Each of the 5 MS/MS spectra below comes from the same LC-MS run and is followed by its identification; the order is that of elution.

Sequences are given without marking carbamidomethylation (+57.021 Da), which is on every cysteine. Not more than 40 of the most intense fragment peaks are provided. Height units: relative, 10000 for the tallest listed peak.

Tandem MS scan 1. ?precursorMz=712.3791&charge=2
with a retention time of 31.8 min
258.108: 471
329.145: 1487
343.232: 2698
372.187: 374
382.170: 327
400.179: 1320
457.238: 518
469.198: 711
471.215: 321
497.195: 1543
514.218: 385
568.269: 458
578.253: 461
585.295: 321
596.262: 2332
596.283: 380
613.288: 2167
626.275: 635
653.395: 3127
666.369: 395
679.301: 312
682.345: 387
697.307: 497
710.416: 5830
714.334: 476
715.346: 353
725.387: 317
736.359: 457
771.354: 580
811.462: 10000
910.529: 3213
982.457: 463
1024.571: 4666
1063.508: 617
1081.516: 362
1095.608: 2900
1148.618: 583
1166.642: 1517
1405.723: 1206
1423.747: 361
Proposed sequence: GAEAANVTGPGGVPVK
Confidence: 99%
Error: -2.1 ppm
Precursor neutral mass: 1422.744 Da
Peak identities: {"y3": 343.232, "y7": 653.395, "y8": 710.416, "y9": 811.462, "y10": 910.529, "y11": 1024.571, "y12": 1095.608, "y13": 1166.642, "b3": 258.108, "b4": 329.145, "b5": 400.179, "b6": 514.218, "b7": 613.288, "b8": 714.334, "b9": 771.354, "b12": 982.457, "b13": 1081.516, "y13-H2O": 1148.618, "b5-H2O": 382.170, "b6-NH3": 497.195, "b7-NH3": 596.262, "b8-NH3": 697.307, "b13-H2O": 1063.508, "a5": 372.187, "a7": 585.295, "precursor": 1423.747}

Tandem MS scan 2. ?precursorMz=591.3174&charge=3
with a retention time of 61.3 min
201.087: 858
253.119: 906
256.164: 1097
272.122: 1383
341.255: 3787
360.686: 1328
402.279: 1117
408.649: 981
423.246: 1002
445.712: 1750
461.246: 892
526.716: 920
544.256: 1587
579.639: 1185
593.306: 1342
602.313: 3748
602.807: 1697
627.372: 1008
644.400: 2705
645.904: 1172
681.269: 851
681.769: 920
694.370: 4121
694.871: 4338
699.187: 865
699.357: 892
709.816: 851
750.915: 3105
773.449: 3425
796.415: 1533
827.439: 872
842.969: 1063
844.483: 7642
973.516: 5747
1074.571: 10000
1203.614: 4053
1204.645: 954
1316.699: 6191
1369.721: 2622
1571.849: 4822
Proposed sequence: AEALAIETEAELERVK
Confidence: 99%
Error: -3.4 ppm
Precursor neutral mass: 1770.930 Da
Peak identities: {"y3": 402.279, "y5": 644.400, "y6": 773.449, "y7": 844.483, "y8": 973.516, "y9": 1074.571, "y10": 1203.614, "y10^2": 602.313, "y11": 1316.699, "y12^2": 694.370, "y13^2": 750.915, "y14": 1571.849, "b2": 201.087, "b3": 272.122, "y5-NH3": 627.372, "y10-H2O^2": 593.306, "y12-H2O": 1369.721, "int. ALA": 256.164, "y12^2 13C": 694.871}

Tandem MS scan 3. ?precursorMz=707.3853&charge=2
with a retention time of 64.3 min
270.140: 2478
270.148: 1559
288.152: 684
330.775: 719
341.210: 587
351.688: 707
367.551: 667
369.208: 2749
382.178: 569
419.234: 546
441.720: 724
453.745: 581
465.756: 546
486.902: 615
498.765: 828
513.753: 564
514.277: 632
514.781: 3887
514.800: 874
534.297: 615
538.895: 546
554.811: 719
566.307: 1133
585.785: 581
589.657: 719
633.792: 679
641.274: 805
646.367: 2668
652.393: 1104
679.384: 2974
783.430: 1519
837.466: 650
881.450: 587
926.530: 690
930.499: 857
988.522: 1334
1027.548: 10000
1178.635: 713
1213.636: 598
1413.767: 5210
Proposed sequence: TVSVPFHLALSDK
Confidence: 99%
Error: -7.3 ppm
Precursor neutral mass: 1412.756 Da
Peak identities: {"y6": 646.367, "y7": 783.430, "y8": 930.499, "y8^2": 465.756, "y9": 1027.548, "y9^2": 514.277, "y11": 1213.636, "b3": 288.152, "y10-H2O^2": 554.811, "b3-H2O": 270.140, "b4-H2O": 369.208, "precursor": 1413.767, "int. PFHLA": 566.307, "int. PFHLAL": 679.384}

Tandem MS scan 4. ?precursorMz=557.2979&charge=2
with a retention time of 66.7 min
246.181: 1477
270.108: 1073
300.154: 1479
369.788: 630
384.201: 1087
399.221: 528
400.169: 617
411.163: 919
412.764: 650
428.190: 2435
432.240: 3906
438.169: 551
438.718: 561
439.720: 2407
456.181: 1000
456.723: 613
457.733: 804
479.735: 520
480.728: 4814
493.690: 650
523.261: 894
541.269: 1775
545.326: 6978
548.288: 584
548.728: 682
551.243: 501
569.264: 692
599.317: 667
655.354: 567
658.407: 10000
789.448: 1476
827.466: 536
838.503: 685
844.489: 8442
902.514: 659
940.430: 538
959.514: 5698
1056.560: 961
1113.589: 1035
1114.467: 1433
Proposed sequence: GPDWILGEVK
Confidence: 99%
Error: -4.8 ppm
Precursor neutral mass: 1112.581 Da
Peak identities: {"y2": 246.181, "y4": 432.240, "y5": 545.326, "y6": 658.407, "y7": 844.489, "y8": 959.514, "y9": 1056.560, "b3": 270.108, "b4": 456.181, "b5": 569.264, "y7-NH3": 827.466, "b4-H2O": 438.169, "a4": 428.190, "a5": 541.269, "precursor-H2O^2": 548.288, "precursor": 1113.589, "int. LGE": 300.154, "int. LGEV": 399.221}

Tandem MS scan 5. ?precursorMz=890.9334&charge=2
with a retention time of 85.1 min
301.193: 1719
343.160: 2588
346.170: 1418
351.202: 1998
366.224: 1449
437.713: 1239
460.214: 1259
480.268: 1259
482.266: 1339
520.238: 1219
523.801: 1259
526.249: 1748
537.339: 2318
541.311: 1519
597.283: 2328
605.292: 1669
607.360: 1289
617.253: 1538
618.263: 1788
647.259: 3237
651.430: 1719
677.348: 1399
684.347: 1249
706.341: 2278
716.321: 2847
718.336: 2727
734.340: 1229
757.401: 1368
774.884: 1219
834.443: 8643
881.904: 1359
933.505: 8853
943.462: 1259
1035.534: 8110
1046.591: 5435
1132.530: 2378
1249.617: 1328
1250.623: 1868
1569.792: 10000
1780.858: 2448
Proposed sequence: MTLADDVTLDDLIM[Oxidation]AK
Confidence: 90%
Error: -6.3 ppm
Precursor neutral mass: 1779.852 Da
Peak identities: {"y9": 1035.534, "y11": 1249.617, "y14^2": 774.884, "b6": 647.259, "y11 13C": 1250.623}

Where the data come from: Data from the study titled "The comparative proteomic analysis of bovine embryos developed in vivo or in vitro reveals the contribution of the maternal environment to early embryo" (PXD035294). The sample comes from Bos taurus. Pools of 4 embryos lysed and digested with trypsin/LysC using the PreOmics iST kit; one embryo equivalent loaded on an Aurora C18 column, 120 min nanoElute gradient, timsTOF Pro PASEF DDA, spectral-count label-free quantification. Cleaved with trypsin. The instrument used was timsTOF.